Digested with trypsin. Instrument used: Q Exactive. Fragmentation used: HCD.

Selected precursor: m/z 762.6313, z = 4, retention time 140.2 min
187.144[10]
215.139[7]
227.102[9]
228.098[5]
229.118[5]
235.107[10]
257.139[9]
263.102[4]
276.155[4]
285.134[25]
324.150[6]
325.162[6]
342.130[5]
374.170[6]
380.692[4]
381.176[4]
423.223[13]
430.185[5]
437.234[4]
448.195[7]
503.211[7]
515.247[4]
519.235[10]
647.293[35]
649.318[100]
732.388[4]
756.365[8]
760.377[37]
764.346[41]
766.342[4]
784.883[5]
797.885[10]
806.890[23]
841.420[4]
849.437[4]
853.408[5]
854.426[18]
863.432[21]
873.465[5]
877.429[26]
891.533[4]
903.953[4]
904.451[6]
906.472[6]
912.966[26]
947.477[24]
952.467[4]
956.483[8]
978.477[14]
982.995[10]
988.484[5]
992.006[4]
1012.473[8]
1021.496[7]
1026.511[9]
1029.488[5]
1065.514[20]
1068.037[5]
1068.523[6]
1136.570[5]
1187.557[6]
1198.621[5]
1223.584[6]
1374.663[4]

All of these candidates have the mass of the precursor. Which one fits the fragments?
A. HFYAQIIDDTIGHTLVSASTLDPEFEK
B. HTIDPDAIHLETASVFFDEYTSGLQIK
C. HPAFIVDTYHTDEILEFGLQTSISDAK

The answer is A. For the b and y ions, the match counts are 26 for A, 1 for B and 1 for C.

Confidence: 0.99
Fragment annotation: 276.155 is y2, 423.223 is y3, 649.318 is y5, 325.162 is y5(2+), 764.346 is y6, 877.429 is y7, 978.477 is y8, 1065.514 is y9, 1223.584 is y11, 285.134 is b2, 448.195 is b3, 519.235 is b4, 647.293 is b5, 324.150 is b5(2+), 760.377 is b6, 380.692 is b6(2+), 873.465 is b7, 437.234 is b7(2+), 988.484 is b8, 1374.663 is b12, 756.365 is b13(2+), 806.890 is b14(2+), 863.432 is b15(2+), 912.966 is b16(2+), 956.483 is b17(2+), 992.006 is b18(2+), 430.185 is b3-18, 797.885 is b14-18(2+), 854.426 is b15-18(2+), 903.953 is b16-18(2+), 904.451 is b16-17(2+), 947.477 is b17-18(2+), 982.995 is b18-18(2+), 1026.511 is b19-18(2+), 257.139 is a2, 187.144 is internal-TI-28, 215.139 is internal-TI, 227.102 is internal-PE, 229.118 is internal-ID, 235.107 is internal-YA, 342.130 is internal-DPE, 374.170 is internal-PEF, 503.211 is internal-PEFE